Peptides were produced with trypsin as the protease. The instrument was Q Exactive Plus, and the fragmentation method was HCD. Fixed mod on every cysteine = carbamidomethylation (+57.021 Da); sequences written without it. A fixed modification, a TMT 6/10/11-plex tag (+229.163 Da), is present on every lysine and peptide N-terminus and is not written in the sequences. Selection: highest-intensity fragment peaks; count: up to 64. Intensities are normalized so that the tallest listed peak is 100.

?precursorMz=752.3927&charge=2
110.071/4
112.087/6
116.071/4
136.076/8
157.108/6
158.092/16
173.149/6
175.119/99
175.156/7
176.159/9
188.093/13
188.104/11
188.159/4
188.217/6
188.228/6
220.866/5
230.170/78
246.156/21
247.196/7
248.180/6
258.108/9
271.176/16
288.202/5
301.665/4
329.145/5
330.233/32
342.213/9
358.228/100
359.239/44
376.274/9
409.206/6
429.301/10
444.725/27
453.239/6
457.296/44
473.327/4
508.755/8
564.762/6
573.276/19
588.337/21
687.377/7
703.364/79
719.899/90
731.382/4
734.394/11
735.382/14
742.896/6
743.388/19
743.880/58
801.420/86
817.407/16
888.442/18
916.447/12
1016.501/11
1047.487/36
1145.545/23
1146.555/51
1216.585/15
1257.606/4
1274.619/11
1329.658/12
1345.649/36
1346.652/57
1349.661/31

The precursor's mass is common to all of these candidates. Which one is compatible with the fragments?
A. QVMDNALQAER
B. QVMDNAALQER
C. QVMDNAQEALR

C, namely QVMDNAQEALR. Tally of matched b and y ions: 13 for A, 13 for B and 18 for C.

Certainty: 0.99
Peaks accounted for: b1+ (358.228); y1+ (175.119); y7+ (801.420); b4+ (703.364); cleaved tag (230.170); prec-NH3++ (743.880); y10+ (1146.555); y3+ (359.239); b2+ (457.296); y9+ (1047.487); a1+ (330.233); b8+ (1145.545); b3+ (588.337); prec-H2O++ (743.388); b6+ (888.442); y2-NH3+ (271.176); y1-NH3+ (158.092); b5+ (817.407); b9+ (1216.585); y8+ (916.447); b10+ (1329.658); b7+ (1016.501); a2+ (429.301); y3-NH3+ (342.213); int QE (258.108); y6+ (687.377); y1-H2O+ (157.108); immonium R-NH3 (112.087); y2+ (288.202); int AQE (329.145)